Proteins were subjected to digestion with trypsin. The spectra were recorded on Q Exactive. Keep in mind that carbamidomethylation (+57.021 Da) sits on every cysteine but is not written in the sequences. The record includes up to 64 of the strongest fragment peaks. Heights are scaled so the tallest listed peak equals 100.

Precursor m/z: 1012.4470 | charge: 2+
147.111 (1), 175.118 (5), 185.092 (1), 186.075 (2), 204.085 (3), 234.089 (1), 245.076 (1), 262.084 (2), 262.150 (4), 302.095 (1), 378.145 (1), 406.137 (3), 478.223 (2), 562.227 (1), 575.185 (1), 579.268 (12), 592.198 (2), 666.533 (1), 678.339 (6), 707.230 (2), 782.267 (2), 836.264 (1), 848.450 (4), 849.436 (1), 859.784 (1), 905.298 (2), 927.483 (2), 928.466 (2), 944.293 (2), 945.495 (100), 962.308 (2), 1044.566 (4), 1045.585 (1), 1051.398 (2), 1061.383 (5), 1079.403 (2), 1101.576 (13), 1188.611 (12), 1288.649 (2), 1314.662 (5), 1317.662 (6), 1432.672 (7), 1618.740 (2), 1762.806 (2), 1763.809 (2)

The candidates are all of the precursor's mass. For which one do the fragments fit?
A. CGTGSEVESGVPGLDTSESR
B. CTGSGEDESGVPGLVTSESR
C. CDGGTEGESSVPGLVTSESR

CTGSGEDESGVPGLVTSESR (B).

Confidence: 99%
Peak assignments: [(175.118, "y1"), (234.089, "a2"), (245.076, "int. ED"), (262.084, "b2"), (262.150, "y2"), (302.095, "int. GED"), (378.145, "a4"), (406.137, "b4"), (478.223, "y4"), (579.268, "y5"), (592.198, "b6"), (678.339, "y6"), (707.230, "b7"), (836.264, "b8"), (848.450, "y8"), (905.298, "b9-H2O"), (927.483, "y9-H2O"), (928.466, "y9-NH3"), (945.495, "y9"), (962.308, "b10-H2O"), (1044.566, "y10"), (1051.398, "a11"), (1061.383, "b11-H2O"), (1079.403, "b11"), (1101.576, "y11"), (1188.611, "y12"), (1317.662, "y13"), (1432.672, "y14"), (1618.740, "y16"), (1762.806, "y18"), (1763.809, "y18 M+1")]